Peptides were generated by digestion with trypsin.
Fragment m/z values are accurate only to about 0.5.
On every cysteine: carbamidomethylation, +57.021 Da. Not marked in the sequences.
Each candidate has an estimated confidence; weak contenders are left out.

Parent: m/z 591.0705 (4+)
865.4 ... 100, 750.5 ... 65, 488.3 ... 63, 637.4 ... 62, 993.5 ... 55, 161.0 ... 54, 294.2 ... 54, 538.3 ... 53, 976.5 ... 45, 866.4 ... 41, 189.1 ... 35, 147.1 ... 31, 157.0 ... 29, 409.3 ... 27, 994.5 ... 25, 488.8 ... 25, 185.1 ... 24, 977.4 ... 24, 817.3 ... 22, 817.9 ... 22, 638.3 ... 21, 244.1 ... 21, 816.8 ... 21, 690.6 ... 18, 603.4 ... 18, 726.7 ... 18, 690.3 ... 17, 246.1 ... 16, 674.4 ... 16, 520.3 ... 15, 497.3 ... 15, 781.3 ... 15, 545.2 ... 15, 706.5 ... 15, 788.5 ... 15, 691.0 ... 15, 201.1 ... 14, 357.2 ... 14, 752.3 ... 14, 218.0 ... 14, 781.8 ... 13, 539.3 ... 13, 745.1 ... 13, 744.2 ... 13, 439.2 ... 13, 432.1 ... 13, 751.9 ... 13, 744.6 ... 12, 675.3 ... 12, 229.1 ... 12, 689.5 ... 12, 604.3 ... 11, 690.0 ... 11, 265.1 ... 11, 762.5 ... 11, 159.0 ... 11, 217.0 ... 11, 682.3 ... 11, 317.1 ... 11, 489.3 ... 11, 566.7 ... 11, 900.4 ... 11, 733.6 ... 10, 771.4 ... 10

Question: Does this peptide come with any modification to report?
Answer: None.

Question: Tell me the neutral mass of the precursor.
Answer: Subtract 1.00728 from the m/z and multiply the result by 4: 2360.253 Da.

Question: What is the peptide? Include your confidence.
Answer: LASYLEKVRALEEANADLEVK
Confidence: very strong, 99%
Also possible: nothing close

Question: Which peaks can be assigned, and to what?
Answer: 147.1: y1, 157.0: a2, 185.1: b2, 229.1: y2-NH3, 244.1: a3, 246.1: y2, 357.2: y3-H2O, 488.3: y4, 566.7: b10(2+), 603.4: y5, 674.4: y6, 726.7: y19(3+), 750.5: y20(3+), 751.9: b13(2+), 771.4: y7-NH3, 788.5: y7

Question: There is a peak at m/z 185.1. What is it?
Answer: You are looking at b2 at m/z 185.1, which corresponds to the first 2 residues (LA), charge 1+.